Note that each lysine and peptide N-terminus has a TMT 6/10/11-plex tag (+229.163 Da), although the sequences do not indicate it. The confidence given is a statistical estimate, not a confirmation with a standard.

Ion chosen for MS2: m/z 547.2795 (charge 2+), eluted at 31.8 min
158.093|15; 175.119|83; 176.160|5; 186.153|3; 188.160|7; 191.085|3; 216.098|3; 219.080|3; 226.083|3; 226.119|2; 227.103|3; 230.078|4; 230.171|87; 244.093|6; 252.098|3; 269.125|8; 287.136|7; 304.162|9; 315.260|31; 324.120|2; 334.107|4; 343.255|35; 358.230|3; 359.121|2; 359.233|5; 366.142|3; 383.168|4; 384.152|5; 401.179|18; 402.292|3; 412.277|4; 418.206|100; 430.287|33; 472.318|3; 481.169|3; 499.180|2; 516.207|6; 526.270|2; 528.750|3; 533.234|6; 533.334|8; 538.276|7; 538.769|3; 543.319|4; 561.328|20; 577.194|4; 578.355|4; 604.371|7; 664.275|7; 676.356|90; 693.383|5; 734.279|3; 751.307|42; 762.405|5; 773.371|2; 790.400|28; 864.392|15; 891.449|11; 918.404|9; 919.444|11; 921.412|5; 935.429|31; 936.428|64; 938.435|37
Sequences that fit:
  ISMDNER, 99%
Formula: C41[13C]4H77N12[15N]O16S; Precursor mass error: +0.7 ppm; Explained intensity: 74%; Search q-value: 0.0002; Precursor neutral mass: 1092.544 Da
Fragment matches: y3 418.206, b4 676.356, whole tag 230.171, y1 175.119, y6 751.307, b1 343.255, b2 430.287, a1 315.260, b5 790.400, b3 561.328, y3-NH3 401.179, y1-NH3 158.093, b6 919.444, a6 891.449, y2 304.162, a3 533.334, prec-H2O 2+ 538.276, y2-NH3 287.136, y5 664.275, y4 533.234, y4-NH3 516.207, internal-NE 244.093, a5 762.405, internal-SMD 334.107, b3-H2O 543.319, b2-H2O 412.277, internal-DN 230.078, y6-NH3 734.279, internal-NE-H2O 226.083, internal-NE-CO 216.098, internal-SM 219.080, prec-NH3 2+ 538.769, internal-SM-CO 191.085, a2 402.292, internal-DNE 359.121, b5-NH3 773.371

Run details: Sample organism: Drosophila melanogaster. Conditions of this sample: run type: fraction series; strain: w1118; material: thorax (skeletal muscle), male; mixed conditions: age 1 week and 8 weeks; fraction: 12. Protease for the digest: trypsin. The instrument was Orbitrap Fusion, and the fragmentation method was HCD.